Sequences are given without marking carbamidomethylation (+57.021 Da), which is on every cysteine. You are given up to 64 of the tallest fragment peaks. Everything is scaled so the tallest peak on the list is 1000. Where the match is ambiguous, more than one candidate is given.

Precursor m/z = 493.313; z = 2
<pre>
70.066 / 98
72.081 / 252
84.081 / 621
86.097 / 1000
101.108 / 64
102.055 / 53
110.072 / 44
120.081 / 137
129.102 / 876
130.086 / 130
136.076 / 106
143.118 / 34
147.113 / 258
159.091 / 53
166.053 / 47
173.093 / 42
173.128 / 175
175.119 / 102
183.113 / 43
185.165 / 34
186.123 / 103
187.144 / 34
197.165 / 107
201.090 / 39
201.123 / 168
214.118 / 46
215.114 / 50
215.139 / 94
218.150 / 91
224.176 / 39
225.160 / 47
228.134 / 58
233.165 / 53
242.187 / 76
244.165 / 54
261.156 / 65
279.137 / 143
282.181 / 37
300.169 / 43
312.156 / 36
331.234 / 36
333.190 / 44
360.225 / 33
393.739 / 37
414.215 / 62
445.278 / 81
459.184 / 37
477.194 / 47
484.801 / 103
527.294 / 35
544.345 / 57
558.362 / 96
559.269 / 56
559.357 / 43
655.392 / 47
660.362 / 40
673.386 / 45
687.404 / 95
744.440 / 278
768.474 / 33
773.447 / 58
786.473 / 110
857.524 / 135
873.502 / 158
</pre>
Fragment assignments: y1 +K 147.113 | y2 +A 218.150 | y3 +L 331.234 | y4 +N 445.278 | y5 +I 558.362 | y6 +W 744.440 | y7 +L 857.524 | b2 +KL 242.187 | b5 +WIN 655.392 | b6 +L 768.474 | y1-H2O 129.102 | y1-NH3 130.086 | y2-NH3 201.123 | b2-H2O 224.176 | b2-NH3 225.160 | a1 101.108 | precursor-NH3++ 484.801 | WIN internal 414.215 | LWIN internal 527.294 | imm. K-NH3 84.081 | imm. L/I 86.097 | imm. W 159.091
Rank 1: KLWINLAK 0.99
Modifications: none
Elemental formula: C48H80N12O10
Monoisotopic mass: 984.6120 Da
Cleavages seen: 7 of 7
Source protein: Adenylosuccinate lyase (PSYICH_LOCUS4437, A0A9P0CN10)
Precursor neutral mass: 984.611 Da
Residues whose order the peaks leave open: none

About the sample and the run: The sample is from Psylliodes chrysocephalus. Recorded for this sample: material: whole body, adult females (pool of 4). Peptides were produced with trypsin as the protease. Tandem mass spectra were obtained on Q Exactive by means of HCD fragmentation.